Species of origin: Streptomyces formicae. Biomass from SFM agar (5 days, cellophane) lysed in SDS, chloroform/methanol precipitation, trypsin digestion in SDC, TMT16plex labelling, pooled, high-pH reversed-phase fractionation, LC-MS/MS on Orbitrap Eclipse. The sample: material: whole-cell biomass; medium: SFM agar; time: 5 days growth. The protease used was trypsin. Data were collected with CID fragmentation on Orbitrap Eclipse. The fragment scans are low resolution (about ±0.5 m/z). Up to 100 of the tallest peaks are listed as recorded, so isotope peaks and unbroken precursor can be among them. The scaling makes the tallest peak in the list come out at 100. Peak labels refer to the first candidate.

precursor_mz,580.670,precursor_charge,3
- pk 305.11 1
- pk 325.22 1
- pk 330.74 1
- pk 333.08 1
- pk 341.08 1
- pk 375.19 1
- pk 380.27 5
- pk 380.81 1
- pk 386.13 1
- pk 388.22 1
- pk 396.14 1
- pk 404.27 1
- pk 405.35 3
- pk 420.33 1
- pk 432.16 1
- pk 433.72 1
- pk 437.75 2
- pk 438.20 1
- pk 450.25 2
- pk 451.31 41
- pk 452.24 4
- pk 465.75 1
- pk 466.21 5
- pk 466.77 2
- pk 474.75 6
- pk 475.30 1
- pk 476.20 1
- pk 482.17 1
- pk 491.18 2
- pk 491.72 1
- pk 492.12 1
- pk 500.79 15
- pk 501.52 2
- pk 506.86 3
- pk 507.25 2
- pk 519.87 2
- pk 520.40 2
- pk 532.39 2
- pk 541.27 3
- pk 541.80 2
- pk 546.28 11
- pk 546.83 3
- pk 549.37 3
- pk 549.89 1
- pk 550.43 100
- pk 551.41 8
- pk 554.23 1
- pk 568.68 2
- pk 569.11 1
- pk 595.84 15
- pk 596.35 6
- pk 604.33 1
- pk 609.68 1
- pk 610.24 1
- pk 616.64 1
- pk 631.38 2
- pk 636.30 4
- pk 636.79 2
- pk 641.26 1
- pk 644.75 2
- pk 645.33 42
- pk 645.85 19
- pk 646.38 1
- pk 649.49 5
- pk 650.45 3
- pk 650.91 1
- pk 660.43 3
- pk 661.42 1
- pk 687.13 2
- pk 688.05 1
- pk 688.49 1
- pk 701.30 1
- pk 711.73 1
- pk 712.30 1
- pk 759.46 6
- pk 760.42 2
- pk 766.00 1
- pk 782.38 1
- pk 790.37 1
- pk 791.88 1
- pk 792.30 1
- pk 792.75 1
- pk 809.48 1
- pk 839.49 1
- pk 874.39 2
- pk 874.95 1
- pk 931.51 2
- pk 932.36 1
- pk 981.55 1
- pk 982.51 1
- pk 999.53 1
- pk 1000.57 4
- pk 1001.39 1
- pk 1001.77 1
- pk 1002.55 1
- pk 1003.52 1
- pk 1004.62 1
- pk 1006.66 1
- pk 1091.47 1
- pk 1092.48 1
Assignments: {"380.27": "b5 2+", "405.35": "y4 2+", "451.31": "y1", "452.24": "y1 iso1", "466.21": "b7 2+", "546.28": "b8 2+", "550.43": "y2", "551.41": "y2 iso1", "595.84": "b9 2+", "645.33": "b10 2+", "649.49": "y3", "650.45": "y3 iso1", "660.43": "b4", "661.42": "b4 iso1", "759.46": "b5", "760.42": "b5 iso1", "874.39": "b6"}
Peptide: (tmtpro)-GNIAVDGC(cam)VVK(tmtpro) [moderate] / (tmtpro)-GNLAVDGC(cam)VVK(tmtpro) [very weak]